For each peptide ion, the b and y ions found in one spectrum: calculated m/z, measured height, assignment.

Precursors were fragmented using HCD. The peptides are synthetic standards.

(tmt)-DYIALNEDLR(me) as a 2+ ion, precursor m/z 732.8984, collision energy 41
189.135	37% <y1>;
302.219	100% <y2>;
345.197	46% <b1>;
417.246	5% <y3>;
508.260	36% <b2>;
621.345	27% <b3>;
660.331	2% <y5>;
692.382	30% <b4>;
773.415	2% <y6>;
805.466	7% <b5>;
844.452	5% <y7>;
919.509	4% <b6>;
957.536	2% <y8>;
1048.551	1% <b7>;
1120.600	5% <y9>;
1163.578	4% <b8>

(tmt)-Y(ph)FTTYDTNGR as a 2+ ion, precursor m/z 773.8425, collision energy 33
175.119	20% <y1>;
232.140	10% <y2>;
346.183	7% <y3>;
447.231	100% <y4>;
473.200	22% <b1>;
562.258	10% <y5>;
620.268	9% <b2>;
721.316	9% <b3>;
822.364	9% <b4>;
927.417	8% <y8>;
985.427	7% <b5>;
1074.485	12% <y9>;
1100.454	47% <b6>;
1201.502	2% <b7>;
1315.545	4% <b8>;
1372.566	7% <b9>

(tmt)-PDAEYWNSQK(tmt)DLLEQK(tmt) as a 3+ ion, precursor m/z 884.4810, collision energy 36
327.223	1% <b1>;
376.276	46% <y1>;
442.250	100% <b2>;
504.334	39% <y2>;
513.287	17% <b3>;
633.377	28% <y3>;
642.330	43% <b4>;
666.419	7% <y7(2+)>;
730.448	4% <y8(2+)>;
746.461	20% <y4>;
773.964	10% <y9(2+)>;
805.393	28% <b5>;
830.985	7% <y10(2+)>;
839.435	6% <b10(2+)>;
859.545	28% <y5>;
896.949	31% <b11(2+)>;
924.025	5% <y11(2+)>;
953.491	9% <b12(2+)>;
974.572	12% <y6>;
991.472	9% <b6>;
1005.557	5% <y12(2+)>;
1010.033	5% <b13(2+)>;
1070.078	2% <y13(2+)>;
1074.554	7% <b14(2+)>;
1138.584	2% <b15(2+)>;
1192.547	2% <b8>;
1320.606	1% <b9>;
1331.830	1% <y7>

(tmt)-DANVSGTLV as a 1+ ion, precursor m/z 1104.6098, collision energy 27
345.197	24% <b1>;
416.234	19% <b2>;
476.271	1% <y5>;
530.277	51% <b3>;
629.346	100% <b4>;
716.378	55% <b5>;
760.420	2% <y8>;
773.399	26% <b6>;
874.447	79% <b7>;
987.531	85% <b8>

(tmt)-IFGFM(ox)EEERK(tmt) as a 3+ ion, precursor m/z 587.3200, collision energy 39
266.692	39% <y2(2+)>;
331.213	81% <y3(2+)>;
343.254	84% <b1>;
376.276	78% <y1>;
395.735	31% <y4(2+)>;
460.256	14% <y5(2+)>;
490.323	41% <b2>;
532.377	6% <y2>;
547.344	100% <b3>;
635.819	2% <y8(2+)>;
661.419	5% <y3>;
694.413	70% <b4>;
709.353	4% <y9(2+)>;
790.462	5% <y4>;
841.448	6% <b5>;
919.505	6% <y5>;
970.491	3% <b6>

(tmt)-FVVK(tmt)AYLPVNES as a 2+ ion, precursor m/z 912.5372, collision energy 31
349.135	6% <y3>;
377.239	7% <b1>;
476.307	7% <b2>;
545.257	30% <y5>;
575.375	6% <b3>;
583.871	41% <b6(2+)>;
640.413	100% <b7(2+)>;
658.341	5% <y6>;
688.939	8% <b8(2+)>;
738.473	29% <b9(2+)>;
795.495	21% <b10(2+)>;
860.016	32% <b11(2+)>;
932.633	5% <b4>;
1003.670	6% <b5>;
1166.734	14% <b6>;
1249.699	2% <y9>;
1279.818	24% <b7>;
1348.767	2% <y10>;
1447.836	2% <y11>;
1475.939	1% <b9>

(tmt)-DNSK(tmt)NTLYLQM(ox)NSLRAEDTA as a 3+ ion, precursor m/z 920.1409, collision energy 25
191.103	9% <y2>;
306.130	3% <y3>;
345.197	33% <b1>;
452.269	9% <b4(2+)>;
459.240	6% <b2>;
509.290	15% <b5(2+)>;
559.814	21% <b6(2+)>;
616.356	85% <b7(2+)>;
626.285	6% <y11(2+)>;
662.310	12% <y6>;
682.827	6% <y12(2+)>;
697.888	97% <b8(2+)>;
754.430	94% <b9(2+)>;
818.459	100% <b10(2+)>;
820.901	3% <y14(2+)>;
862.427	15% <y8>;
891.977	27% <b11(2+)>;
948.998	15% <b12(2+)>;
976.469	18% <y9>;
992.514	6% <b13(2+)>;
1049.056	9% <b14(2+)>;
1123.505	12% <y10>;
1207.613	15% <y19(2+)>;
1227.147	6% <b17(2+)>;
1251.563	9% <y11>;
1284.660	6% <b18(2+)>;
1364.647	12% <y12>;
1527.711	6% <y13>

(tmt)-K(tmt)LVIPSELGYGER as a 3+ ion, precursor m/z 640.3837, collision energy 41
175.119	35% <y1>;
294.218	46% <b1(2+)>;
304.162	2% <y2>;
350.760	100% <b2(2+)>;
361.183	4% <y3>;
400.294	100% <b3(2+)>;
456.836	31% <b4(2+)>;
524.246	5% <y4>;
548.878	4% <b6(2+)>;
581.268	14% <y5>;
587.428	18% <b1>;
613.400	9% <b7(2+)>;
669.942	2% <b8(2+)>;
694.352	22% <y6>;
698.452	3% <b9(2+)>;
700.512	19% <b2>;
799.581	17% <b3>;
823.394	7% <y7>;
910.427	17% <y8>;
912.665	9% <b4>;
1007.479	54% <y9>;
1120.563	8% <y10>;
1219.632	6% <y11>;
1332.716	4% <y12>

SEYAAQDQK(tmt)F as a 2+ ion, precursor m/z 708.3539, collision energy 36
166.086	18% <y1>;
217.082	100% <b2>;
380.145	36% <b3>;
451.182	10% <b4>;
523.344	53% <y2>;
651.403	55% <y3>;
766.430	66% <y4>;
894.488	51% <y5>;
965.525	76% <y6>;
1036.562	34% <y7>;
1199.626	16% <y8>

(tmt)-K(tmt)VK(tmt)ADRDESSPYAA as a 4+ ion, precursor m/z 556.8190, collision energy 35
161.092	36% <y2>;
410.611	3% <b5(3+)>;
421.208	1% <y4>;
500.987	13% <b7(3+)>;
544.001	5% <b8(3+)>;
573.012	5% <b9(3+)>;
602.023	100% <b10(3+)>;
615.413	9% <b5(2+)>;
634.373	39% <b11(3+)>;
688.728	99% <b12(3+)>;
712.407	18% <b13(3+)>;
750.977	2% <b7(2+)>;
815.498	2% <b8(2+)>;
859.014	2% <b9(2+)>;
902.530	8% <b10(2+)>;
1032.588	2% <b12(2+)>

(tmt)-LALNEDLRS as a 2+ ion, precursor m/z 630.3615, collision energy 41
262.151	5% <y2>;
343.254	31% <b1>;
375.235	100% <y3>;
414.291	42% <b2>;
490.262	7% <y4>;
527.375	23% <b3>;
577.840	2% <b8(2+)>;
619.305	1% <y5>;
641.418	24% <b4>;
733.348	4% <y6>;
770.461	12% <b5>;
846.432	5% <y7>;
885.488	64% <b6>;
917.469	15% <y8>;
998.572	5% <b7>

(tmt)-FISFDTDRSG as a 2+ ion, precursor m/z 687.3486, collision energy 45
163.071	13% <y2>;
319.172	100% <y3>;
377.239	92% <b1>;
434.199	11% <y4>;
490.323	39% <b2>;
535.247	72% <y5>;
577.355	39% <b3>;
650.274	5% <y6>;
724.423	10% <b4>;
797.342	3% <y7>;
839.450	28% <b5>;
884.374	8% <y8>;
997.458	5% <y9>;
1055.525	3% <b7>

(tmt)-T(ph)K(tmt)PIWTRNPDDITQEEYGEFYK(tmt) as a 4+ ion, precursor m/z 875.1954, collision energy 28
270.173	4% <y2(2+)>;
343.707	9% <y3(2+)>;
376.276	75% <y1>;
384.725	17% <b2(2+)>;
411.184	8% <b1>;
489.793	3% <b4(2+)>;
518.271	6% <y6(2+)>;
539.339	100% <y2>;
583.315	12% <b10(3+)>;
621.657	15% <b11(3+)>;
659.352	4% <b12(3+)>;
686.407	72% <y3>;
693.034	10% <b13(3+)>;
711.407	3% <b7(2+)>;
735.721	19% <b14(3+)>;
768.442	4% <b2>;
778.735	50% <b15(3+)>;
815.450	25% <y4>;
821.749	69% <b16(3+)>;
872.472	81% <y5>;
895.110	16% <b18(3+)>;
931.982	10% <b11(2+)>;
938.125	21% <b19(3+)>;
987.148	6% <b20(3+)>;
988.524	10% <b12(2+)>;
1035.535	33% <y6>;
1103.077	5% <b14(2+)>;
1164.578	9% <y7>;
1167.598	5% <b15(2+)>;
1232.120	13% <b16(2+)>;
1293.620	8% <y8>

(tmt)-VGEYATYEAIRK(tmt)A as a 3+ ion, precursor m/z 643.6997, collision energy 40
329.239	81% <b1>;
358.753	11% <y4(2+)>;
386.260	26% <b2>;
394.271	71% <y5(2+)>;
447.313	81% <y2>;
515.303	78% <b3>;
590.848	10% <y8(2+)>;
626.367	29% <y9(2+)>;
678.366	61% <b4>;
707.898	22% <y10(2+)>;
749.403	57% <b5>;
787.535	17% <y5>;
800.930	59% <y12(2+)>;
850.451	100% <b6>;
916.578	21% <y6>;
1142.557	26% <b8>;
1180.689	17% <y8>;
1213.594	11% <b9>;
1251.726	21% <y9>;
1414.789	12% <y10>;
1600.853	12% <y12>